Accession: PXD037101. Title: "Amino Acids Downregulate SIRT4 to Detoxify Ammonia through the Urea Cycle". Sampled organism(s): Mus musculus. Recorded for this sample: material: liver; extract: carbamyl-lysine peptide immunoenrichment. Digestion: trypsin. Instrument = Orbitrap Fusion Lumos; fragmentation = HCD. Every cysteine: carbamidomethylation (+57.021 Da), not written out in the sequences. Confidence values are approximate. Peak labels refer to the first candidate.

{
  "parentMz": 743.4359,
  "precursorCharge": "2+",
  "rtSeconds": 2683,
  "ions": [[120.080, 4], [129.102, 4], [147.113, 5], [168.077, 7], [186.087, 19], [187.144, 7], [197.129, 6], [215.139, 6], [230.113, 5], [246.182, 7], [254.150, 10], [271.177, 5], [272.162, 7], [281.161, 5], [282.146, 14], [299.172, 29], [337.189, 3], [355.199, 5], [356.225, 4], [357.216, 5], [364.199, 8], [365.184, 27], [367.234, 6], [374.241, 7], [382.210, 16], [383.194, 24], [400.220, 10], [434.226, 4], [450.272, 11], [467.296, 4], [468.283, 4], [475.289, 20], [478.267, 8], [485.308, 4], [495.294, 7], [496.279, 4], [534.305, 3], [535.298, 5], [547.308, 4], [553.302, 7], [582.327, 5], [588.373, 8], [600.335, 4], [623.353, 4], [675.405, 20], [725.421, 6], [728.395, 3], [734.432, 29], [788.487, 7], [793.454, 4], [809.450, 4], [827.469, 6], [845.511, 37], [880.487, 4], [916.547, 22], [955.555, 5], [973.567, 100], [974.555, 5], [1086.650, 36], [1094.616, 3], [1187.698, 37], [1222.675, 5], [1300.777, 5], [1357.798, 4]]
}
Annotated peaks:
147.113: y1 +K
246.182: y2 +V
374.241: y3 +Q
475.289: y4 +T
588.373: y5 +L
675.405: y6 +S
788.487: y7 +L
845.511: y8 +G
916.547: y9 +A
973.567: y10 +G
1086.650: y11 +L
1187.698: y12 +T
1300.777: y13 +L
1357.798: y14 +G
186.087: b2 +QG
299.172: b3 +L
400.220: b4 +T
129.102: y1-18
357.216: y3-17
955.555: y10-18
168.077: b2-18
281.161: b3-18
282.146: b3-17
382.210: b4-18
383.194: b4-17
495.294: b5-18
496.279: b5-17
553.302: b6-17
623.353: b7-18
793.454: b9-18
880.487: b10-18
1094.616: b12-18
1222.675: b13-18
271.177: a3
734.432: p-18^2+
187.144: int. LT-28
197.129: int. LT-18
215.139: int. LT
230.113: int. TQ
254.150: int. GLT-18
272.162: int. GLT
Shortlist:
#1 QGLTLGAGLSLTQVK [secure]
Chemical formula: C65H116N18O21; Theoretical neutral mass: 1484.8562 Da; Matched intensity: 80%; Bond coverage: 14 of 14; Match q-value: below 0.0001; Protein match: Aldehyde oxidase 3 (Aox3, G3X982)